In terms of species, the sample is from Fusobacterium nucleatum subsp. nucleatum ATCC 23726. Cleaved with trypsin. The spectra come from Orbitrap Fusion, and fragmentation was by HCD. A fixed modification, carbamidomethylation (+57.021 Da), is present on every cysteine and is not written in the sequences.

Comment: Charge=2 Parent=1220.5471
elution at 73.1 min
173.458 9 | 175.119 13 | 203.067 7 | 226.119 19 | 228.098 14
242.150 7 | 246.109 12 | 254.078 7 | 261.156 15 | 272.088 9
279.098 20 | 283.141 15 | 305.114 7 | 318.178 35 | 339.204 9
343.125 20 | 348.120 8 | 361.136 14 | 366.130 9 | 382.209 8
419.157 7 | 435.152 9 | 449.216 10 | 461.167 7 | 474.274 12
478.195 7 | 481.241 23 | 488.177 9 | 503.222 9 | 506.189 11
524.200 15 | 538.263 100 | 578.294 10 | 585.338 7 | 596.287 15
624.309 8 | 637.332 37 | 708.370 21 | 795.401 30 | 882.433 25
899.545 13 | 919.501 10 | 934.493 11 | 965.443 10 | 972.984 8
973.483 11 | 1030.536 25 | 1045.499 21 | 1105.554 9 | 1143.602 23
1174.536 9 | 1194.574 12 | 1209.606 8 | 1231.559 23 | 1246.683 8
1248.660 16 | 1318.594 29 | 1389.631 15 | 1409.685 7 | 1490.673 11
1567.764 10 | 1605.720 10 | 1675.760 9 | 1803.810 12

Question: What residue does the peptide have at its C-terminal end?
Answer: Lysine, symbol K.

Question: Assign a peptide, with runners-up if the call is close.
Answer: YDSSALGAANTASGEYSSAVGYGNK
How sure: near certain, 99%

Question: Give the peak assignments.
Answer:
| m/z | ion |
|---|---|
| 538.263 | y5 |
| 637.332 | y6 |
| 318.178 | y3 |
| 795.401 | y8 |
| 1318.594 | y13 |
| 882.433 | y9 |
| 481.241 | y4 |
| 1231.559 | y12 |
| 708.370 | y7 |
| 1045.499 | y10 |
| 279.098 | b2 |
| 261.156 | y2 |
| 1389.631 | y14 |
| 524.200 | b5 |
| 228.098 | internal SSA-18 |
| 361.136 | internal DSSA |
| 246.109 | internal SSA |
| 1803.810 | y19 |
| 506.189 | b5-18 |
| 1490.673 | y15 |
| 1675.760 | y17 |
| 1174.536 | y11 |
| 366.130 | b3 |
| 435.152 | b4-18 |
| 348.120 | b3-18 |
| 203.067 | internal DS |
| 242.150 | internal ALG |

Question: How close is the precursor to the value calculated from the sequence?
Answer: The calculated m/z comes out at 1220.5486, for an error of -1.2 ppm.

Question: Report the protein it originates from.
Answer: Hep/Hag repeat protein (HMPREF0397_2100, D5RFW5), residues 63 to 87.

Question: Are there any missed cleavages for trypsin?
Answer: No site was missed.

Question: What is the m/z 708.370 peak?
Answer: At m/z 708.370: y7, corresponding to the last 7 residues (AVGYGNK), charge 1+.